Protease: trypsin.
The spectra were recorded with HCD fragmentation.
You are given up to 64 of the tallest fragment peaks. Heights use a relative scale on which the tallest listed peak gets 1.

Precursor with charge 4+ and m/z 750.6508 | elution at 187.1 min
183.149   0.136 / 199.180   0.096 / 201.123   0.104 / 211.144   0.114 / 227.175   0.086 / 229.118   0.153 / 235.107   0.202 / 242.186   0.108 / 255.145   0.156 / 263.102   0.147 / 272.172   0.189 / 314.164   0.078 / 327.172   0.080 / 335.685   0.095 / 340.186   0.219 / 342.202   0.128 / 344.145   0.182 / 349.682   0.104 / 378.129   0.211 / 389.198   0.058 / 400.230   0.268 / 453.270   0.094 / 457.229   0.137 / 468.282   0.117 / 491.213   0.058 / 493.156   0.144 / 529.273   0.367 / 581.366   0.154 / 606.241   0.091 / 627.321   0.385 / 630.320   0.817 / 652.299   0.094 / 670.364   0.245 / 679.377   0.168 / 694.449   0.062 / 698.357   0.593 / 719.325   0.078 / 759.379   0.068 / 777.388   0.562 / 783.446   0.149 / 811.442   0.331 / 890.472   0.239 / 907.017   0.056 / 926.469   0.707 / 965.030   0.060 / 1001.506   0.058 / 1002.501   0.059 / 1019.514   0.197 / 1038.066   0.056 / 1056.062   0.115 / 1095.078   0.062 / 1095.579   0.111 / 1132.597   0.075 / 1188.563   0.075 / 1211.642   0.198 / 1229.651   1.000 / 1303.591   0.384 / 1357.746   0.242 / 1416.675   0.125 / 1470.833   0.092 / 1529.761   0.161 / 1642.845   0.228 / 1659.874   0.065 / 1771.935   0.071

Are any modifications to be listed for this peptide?
No modifications to list.

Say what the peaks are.
183.149 is internal-PI-CO | 199.180 is internal-LL-CO | 201.123 is internal-LD-CO | 211.144 is internal-PI | 227.175 is internal-LL | 229.118 is internal-LD | 235.107 is internal-DF-CO | 242.186 is internal-IK | 255.145 is y2-NH3 | 263.102 is internal-DF | 272.172 is y2 | 314.164 is b5 2+ | 340.186 is internal-PIE | 342.202 is internal-DLL | 344.145 is internal-DDL | 349.682 is b6 2+ | 378.129 is internal-DFD | 389.198 is y6 2+ | 400.230 is y3 | 453.270 is internal-PIEL | 457.229 is internal-DDLL | 468.282 is internal-KPIE | 491.213 is internal-LDFD | 493.156 is internal-DFDD | 529.273 is y4 | 627.321 is b5 | 630.320 is y5 | 652.299 is b11 2+ | 670.364 is a6 | 679.377 is y11 2+ | 698.357 is b6 | 759.379 is y6-H2O | 777.388 is y6 | 783.446 is a7 | 811.442 is b7 | 890.472 is y7 | 926.469 is b8 | 1001.506 is y8-H2O | 1002.501 is y8-H2O iso1 | 1019.514 is y8 | 1095.078 is y18 2+ | 1095.579 is y18 2+ iso1 | 1132.597 is y9 | 1188.563 is b10 | 1211.642 is y10-H2O | 1229.651 is y10 | 1303.591 is b11 | 1357.746 is y11 | 1416.675 is b12 | 1470.833 is y12 | 1529.761 is b13 | 1642.845 is b14

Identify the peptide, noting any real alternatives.
1) LRENNALDFDDLLIKPIELFTEQPR (99%)

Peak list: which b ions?
b5, b6, b7, b8, b10, b11, b12, b13 and b14.

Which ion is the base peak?
That peak, m/z 1229.651, is y10: the last 10 residues (PIELFTEQPR), charge 1+.

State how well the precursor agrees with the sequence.
Calculated m/z: 750.6514; error: -0.8 ppm.